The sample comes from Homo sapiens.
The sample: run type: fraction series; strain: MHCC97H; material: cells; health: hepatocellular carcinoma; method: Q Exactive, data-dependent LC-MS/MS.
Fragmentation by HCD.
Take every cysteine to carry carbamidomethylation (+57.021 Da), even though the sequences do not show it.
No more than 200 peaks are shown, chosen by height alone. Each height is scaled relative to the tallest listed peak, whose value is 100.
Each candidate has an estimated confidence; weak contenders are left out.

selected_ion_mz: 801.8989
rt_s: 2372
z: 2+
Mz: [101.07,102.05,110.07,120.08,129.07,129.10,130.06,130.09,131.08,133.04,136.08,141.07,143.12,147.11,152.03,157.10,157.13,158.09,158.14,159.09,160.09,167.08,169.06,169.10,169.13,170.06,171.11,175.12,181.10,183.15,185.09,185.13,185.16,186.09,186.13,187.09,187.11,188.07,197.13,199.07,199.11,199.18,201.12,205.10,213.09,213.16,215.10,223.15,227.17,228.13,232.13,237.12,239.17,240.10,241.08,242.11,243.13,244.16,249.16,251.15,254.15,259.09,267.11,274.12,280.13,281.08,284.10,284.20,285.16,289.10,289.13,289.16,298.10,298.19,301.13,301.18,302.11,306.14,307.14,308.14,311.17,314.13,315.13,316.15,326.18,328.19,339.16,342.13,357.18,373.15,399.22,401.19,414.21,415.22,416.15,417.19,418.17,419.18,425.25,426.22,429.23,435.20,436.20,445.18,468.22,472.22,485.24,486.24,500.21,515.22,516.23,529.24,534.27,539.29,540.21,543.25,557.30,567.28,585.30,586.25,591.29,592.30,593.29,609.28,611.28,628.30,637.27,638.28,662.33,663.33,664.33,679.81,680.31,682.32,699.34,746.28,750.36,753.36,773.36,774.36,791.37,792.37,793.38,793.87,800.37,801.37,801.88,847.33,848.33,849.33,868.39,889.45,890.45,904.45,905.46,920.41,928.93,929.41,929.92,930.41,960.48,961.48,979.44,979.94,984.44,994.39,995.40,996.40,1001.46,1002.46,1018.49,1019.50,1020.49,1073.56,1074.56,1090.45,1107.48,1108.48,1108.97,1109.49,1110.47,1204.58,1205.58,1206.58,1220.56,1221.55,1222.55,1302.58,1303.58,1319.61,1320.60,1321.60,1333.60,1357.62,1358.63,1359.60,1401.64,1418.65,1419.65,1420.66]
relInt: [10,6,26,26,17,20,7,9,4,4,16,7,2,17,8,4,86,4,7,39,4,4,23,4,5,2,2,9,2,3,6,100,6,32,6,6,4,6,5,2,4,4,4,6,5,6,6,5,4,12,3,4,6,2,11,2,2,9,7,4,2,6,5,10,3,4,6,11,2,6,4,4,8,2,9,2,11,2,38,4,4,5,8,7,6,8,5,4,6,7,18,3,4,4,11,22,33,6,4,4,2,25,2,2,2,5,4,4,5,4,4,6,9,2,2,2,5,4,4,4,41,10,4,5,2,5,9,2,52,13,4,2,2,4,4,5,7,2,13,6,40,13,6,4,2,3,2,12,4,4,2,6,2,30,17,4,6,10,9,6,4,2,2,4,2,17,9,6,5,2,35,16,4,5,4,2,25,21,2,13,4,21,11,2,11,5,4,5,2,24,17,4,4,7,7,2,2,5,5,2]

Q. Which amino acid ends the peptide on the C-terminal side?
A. K = lysine.

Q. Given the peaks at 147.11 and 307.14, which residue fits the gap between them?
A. The distance between the peaks is 160.03, which fits the residue mass of cysteine (C) with carbamidomethylation, 160.03.

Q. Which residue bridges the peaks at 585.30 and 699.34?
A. Difference 114.04, in line with asparagine (N) (residue mass 114.04).

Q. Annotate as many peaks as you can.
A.
101.07,Imm-Q
102.05,Imm-E
129.07,internal-AG
129.10,y_1-18
130.09,y_1-17
133.04,Imm-C(cam)
147.11,y_1
157.10,internal-GV
157.13,a_2
158.14,a_2+i
159.09,Imm-W
160.09,Imm-W+i
185.13,b_2
185.16,internal-LV-28
186.13,b_2+i
187.11,internal-VD-28
213.16,internal-LV
215.10,internal-VD
228.13,internal-NL
243.13,internal-LE
274.12,internal-DW-28
284.20,b_3
285.16,internal-GVQ
289.10,internal-QC
289.13,y_2-18
301.13,internal-WN
302.11,internal-DW
307.14,y_2
308.14,y_2+i
328.19,internal-LVD
339.16,internal-NLE-18
357.18,internal-NLE
399.22,b_4
414.21,internal-WNL
416.15,internal-DWN
417.19,y_3-18
418.17,y_3-17
419.18,y_3-17+i
435.20,y_3
436.20,y_3+i
445.18,internal-GVQC
515.22,internal-VDWN
529.24,internal-DWNL
534.27,y_4
557.30,a_5
585.30,b_5
591.29,y_5
592.30,y_5+i
662.33,y_6
663.33,y_6+i
682.32,b_6-17
699.34,b_6
773.36,y_7-18
774.36,y_7-18+i
791.37,y_7
792.37,y_7+i
793.38,y_7+2i
904.45,y_8
905.46,y_8+i
1001.46,y_9-17
1002.46,y_9-17+i
1018.49,y_9
1019.50,y_9+i
1204.58,y_10
1205.58,y_10+i
1206.58,y_10+2i
1302.58,y_11-17
1303.58,y_11-17+i
1319.61,y_11
1320.60,y_11+i
1321.60,y_11+2i
1401.64,y_12-17

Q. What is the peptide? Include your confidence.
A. ALVDWNLEAGVQCK
Certainty: 99%

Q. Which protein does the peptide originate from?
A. 15-hydroxyprostaglandin dehydrogenase [NAD(+)] (HPGD, P15428), residues 33 to 46.